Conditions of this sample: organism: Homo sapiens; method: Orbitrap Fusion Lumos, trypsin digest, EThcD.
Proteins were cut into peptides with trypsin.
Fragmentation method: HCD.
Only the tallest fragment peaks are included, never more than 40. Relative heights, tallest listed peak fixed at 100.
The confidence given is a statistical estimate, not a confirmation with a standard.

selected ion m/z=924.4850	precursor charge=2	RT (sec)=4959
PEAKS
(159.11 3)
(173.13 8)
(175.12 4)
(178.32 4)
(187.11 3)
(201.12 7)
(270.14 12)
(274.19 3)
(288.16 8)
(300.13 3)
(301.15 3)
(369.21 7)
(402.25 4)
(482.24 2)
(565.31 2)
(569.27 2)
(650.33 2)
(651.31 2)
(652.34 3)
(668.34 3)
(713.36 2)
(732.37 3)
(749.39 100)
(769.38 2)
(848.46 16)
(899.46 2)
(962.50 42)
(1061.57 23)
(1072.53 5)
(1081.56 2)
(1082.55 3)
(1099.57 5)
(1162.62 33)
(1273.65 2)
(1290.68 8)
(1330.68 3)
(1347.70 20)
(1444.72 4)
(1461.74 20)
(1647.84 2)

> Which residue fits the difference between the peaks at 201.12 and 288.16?
The separation is 87.04, consistent with serine (S) at residue mass 87.03.

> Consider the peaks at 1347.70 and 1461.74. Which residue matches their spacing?
Observed difference: 114.04. Matching residue: asparagine (N). Residue mass: 114.04.

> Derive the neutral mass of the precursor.
Neutral mass = 2 × (m/z − 1.00728) = 1846.955 Da.

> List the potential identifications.
SISVNGQTVNVPSYQVR
Confidence: 99%

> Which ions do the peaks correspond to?
159.11 -> SV-CO internal | 173.13 -> a2 | 175.12 -> y1 | 187.11 -> SV internal | 201.12 -> b2 | 270.14 -> b3-H2O | 274.19 -> y2 | 288.16 -> b3 | 300.13 -> NGQ internal | 301.15 -> SVN internal | 369.21 -> b4-H2O | 402.25 -> y3 | 565.31 -> y4 | 652.34 -> y5 | 668.34 -> b7-H2O | 732.37 -> y6-NH3 | 749.39 -> y6 | 769.38 -> b8-H2O | 848.46 -> y7 | 962.50 -> y8 | 1061.57 -> y9 | 1081.56 -> b11-H2O | 1082.55 -> b11-NH3 | 1099.57 -> b11 | 1162.62 -> y10 | 1273.65 -> y11-NH3 | 1290.68 -> y11 | 1330.68 -> y12-NH3 | 1347.70 -> y12 | 1444.72 -> y13-NH3 | 1461.74 -> y13 | 1647.84 -> y15